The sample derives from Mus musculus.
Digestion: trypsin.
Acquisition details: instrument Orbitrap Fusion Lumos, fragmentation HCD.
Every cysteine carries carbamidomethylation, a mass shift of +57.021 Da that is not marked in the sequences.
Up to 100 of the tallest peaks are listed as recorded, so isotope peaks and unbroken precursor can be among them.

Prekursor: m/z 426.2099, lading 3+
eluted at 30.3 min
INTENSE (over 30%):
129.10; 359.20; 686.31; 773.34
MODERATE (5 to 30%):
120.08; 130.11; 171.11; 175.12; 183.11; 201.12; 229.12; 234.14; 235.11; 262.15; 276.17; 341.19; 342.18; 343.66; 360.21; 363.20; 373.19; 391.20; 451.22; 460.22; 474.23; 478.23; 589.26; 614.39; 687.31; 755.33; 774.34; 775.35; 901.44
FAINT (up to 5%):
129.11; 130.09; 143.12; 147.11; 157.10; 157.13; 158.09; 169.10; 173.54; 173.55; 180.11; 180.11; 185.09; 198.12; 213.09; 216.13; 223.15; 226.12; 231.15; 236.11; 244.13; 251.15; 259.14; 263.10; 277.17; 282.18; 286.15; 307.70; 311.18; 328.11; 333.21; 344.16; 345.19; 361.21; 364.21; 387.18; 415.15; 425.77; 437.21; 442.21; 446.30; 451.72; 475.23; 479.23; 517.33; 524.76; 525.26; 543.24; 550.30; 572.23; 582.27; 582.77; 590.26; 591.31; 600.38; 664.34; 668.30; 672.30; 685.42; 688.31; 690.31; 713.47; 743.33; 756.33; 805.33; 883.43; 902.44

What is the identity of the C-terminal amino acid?
Residue: arginine (R).

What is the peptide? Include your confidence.
LDFKSPDDPSR [0.99]

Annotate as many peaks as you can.
  120.08 F immonium
  157.10 SP-CO internal
  158.09 y1-NH3
  175.12 y1
  180.11 y3++
  185.09 SP internal
  198.12 KS-H2O internal
  201.12 a2
  213.09 PD internal
  216.13 KS internal
  229.12 b2
  235.11 DF-CO internal
  236.11 DF-CO internal isotope
  244.13 b4-NH3++
  262.15 y2
  263.10 DF internal
  276.17 FK internal
  277.17 FK internal isotope
  328.11 PDD internal
  341.19 y3-H2O
  342.18 y3-NH3
  343.66 y6++
  344.16 y6++ isotope
  345.19 FKS-H2O internal
  359.20 y3
  360.21 y3 isotope
  361.21 y3 2nd isotope
  363.20 FKS internal
  364.21 FKS internal isotope
  387.18 y7++
  391.20 DFK internal
  415.15 SPDD internal
  442.21 y8-H2O++
  451.22 y8++
  451.72 y8++ isotope
  474.23 y4
  475.23 y4 isotope
  478.23 DFKS internal
  479.23 DFKS internal isotope
  524.76 y9++
  525.26 y9++ isotope
  543.24 b10-NH3++
  572.23 y5-NH3
  582.27 y10++
  582.77 y10++ isotope
  589.26 y5
  590.26 y5 isotope
  591.31 b5
  668.30 y6-H2O
  686.31 y6
  687.31 y6 isotope
  688.31 y6 2nd isotope
  755.33 y7-H2O
  756.33 y7-H2O isotope
  773.34 y7
  774.34 y7 isotope
  775.35 y7 2nd isotope
  883.43 y8-H2O
  901.44 y8
  902.44 y8 isotope